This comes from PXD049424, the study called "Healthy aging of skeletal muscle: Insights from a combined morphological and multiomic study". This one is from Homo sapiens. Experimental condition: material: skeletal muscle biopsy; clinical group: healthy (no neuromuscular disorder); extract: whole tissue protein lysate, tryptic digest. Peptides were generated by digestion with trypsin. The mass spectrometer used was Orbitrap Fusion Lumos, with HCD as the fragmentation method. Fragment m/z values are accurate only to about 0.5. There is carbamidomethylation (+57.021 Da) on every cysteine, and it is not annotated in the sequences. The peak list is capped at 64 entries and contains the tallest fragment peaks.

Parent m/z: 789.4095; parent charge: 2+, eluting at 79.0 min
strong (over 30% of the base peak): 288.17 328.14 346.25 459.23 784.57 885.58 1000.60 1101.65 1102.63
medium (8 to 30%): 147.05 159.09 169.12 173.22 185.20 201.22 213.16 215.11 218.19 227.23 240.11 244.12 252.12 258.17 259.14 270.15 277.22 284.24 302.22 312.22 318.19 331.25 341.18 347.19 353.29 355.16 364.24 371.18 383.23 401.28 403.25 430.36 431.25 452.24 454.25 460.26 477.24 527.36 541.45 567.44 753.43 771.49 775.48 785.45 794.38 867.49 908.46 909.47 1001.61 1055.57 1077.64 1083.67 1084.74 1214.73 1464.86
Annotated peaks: 147.05 y1 | 201.22 y2-NH3 | 218.19 y2 | 259.14 b2-H2O | 277.22 b2 | 331.25 y3 | 346.25 b3-H2O | 364.24 b3 | 430.36 y4 | 459.23 b4-H2O | 460.26 b4-H2O 13C | 477.24 b4 | 541.45 y5-NH3 | 784.57 y7 | 785.45 y7 13C | 794.38 b7 | 885.58 y8 | 1000.60 y9 | 1001.61 y9 13C | 1083.67 y10-H2O | 1084.74 y10-H2O 13C | 1101.65 y10 | 1102.63 y10 13C | 1214.73 y11
Call: (fo)-FTSITDTPEQVLAK (highly likely, 85%) / none of these (less likely, 15%)
Mods: formylation on the N-terminus
Formula: C70H112N16O25
Monoisotopic mass: 1576.7985 Da
Intensity explained: 49%
Bonds covered: 10 of 13
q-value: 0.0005
Protein match: Nebulin (NEB, P20929)
Protein's organism: Homo sapiens
Neutral mass: 1576.804 Da
Order not fixed by the main ion series: F1-T2, P8-Q10